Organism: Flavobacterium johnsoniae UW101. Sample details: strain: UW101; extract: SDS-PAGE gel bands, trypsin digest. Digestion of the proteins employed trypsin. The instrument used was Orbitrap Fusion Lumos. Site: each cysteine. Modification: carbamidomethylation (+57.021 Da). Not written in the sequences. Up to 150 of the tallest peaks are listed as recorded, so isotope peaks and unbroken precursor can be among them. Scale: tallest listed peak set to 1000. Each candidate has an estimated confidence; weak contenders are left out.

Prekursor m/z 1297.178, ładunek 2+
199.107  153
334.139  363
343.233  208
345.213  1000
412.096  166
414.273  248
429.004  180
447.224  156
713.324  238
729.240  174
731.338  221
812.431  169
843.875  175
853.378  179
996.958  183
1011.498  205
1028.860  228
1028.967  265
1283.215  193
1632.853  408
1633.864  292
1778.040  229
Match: DAFLSGTGLVGPNSSQSGTVIFIPTK
Reliability: 0.60
Ion assignments:
- 345.213: y3
- 1632.853: y16
- 334.139: b3
- 447.224: b4
- 731.338: b8-H2O
- 199.107: internal PT
- 1633.864: y16+i